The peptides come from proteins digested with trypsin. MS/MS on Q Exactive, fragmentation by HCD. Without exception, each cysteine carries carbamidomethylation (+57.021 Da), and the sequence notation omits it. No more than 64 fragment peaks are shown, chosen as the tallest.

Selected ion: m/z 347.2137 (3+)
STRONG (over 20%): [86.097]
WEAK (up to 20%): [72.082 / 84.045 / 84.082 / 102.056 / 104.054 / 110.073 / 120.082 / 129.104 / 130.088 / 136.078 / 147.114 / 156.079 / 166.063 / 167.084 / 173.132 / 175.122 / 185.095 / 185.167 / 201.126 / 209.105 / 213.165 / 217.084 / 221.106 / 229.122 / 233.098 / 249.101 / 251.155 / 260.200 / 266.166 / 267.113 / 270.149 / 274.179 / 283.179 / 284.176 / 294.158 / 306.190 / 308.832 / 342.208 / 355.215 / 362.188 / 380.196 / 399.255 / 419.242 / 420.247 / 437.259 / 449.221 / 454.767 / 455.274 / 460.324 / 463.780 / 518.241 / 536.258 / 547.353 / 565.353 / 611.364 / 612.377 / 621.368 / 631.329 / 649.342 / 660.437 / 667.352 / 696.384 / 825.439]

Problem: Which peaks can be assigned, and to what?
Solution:
84.045: immonium E-H2O
84.082: immonium K-NH3
86.097: immonium L/I
102.056: immonium E
110.073: immonium H
129.104: y1-H2O
130.088: y1-NH3
147.114: y1
173.132: int. IS-CO
201.126: int. IS
249.101: int. EH-H2O
251.155: int. HI
260.200: y2
267.113: int. EH
274.179: y5++
362.188: b3-H2O
380.196: b3
399.255: y7++
454.767: y8-H2O++
547.353: y5
649.342: b6-H2O
660.437: y6
667.352: b6

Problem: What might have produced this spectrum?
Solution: IEHISSLIK (very high, 99%)